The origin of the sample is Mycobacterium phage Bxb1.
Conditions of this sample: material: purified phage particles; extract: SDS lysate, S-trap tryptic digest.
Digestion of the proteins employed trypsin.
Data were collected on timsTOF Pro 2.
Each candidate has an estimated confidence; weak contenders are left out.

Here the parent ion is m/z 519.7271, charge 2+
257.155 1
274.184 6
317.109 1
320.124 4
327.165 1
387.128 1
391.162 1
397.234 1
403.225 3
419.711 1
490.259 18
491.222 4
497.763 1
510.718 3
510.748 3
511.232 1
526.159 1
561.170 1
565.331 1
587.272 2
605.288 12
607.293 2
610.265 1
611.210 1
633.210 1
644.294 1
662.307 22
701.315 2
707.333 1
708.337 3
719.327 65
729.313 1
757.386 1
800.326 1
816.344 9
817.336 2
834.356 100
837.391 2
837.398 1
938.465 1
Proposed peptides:
1. GFDGGDSEVR	confident
Explained intensity: 88%; Cleavages seen: 8 of 9; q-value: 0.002; From protein: Major tail protein (19, Q9B0A2); Protein positions: 62-71; Precursor neutral mass: 1037.440 Da; Order not shown by the fragments: V9-R10
Labelled peaks:
257.155 1 ?
274.184 6 y_2
317.109 1 internal GGDS
320.124 4 b_3
327.165 1 ?
387.128 1 ?
391.162 1 ?
397.234 1 ?
403.225 3 y_3
419.711 1 ?
490.259 18 y_4
491.222 4 y_9++
497.763 1 ?
510.718 3 precursor-H2O++
510.748 3 ?
511.232 1 ?
526.159 1 ?
561.170 1 ?
565.331 1 ?
587.272 2 y_5-H2O
605.288 12 y_5
607.293 2 ?
610.265 1 ?
611.210 1 ?
633.210 1 ?
644.294 1 y_6-H2O
662.307 22 y_6
701.315 2 y_7-H2O
707.333 1 ?
708.337 3 ?
719.327 65 y_7
729.313 1 ?
757.386 1 ?
800.326 1 ?
816.344 9 y_8-H2O
817.336 2 y_8-NH3
834.356 100 y_8
837.391 2 ?
837.398 1 ?
938.465 1 ?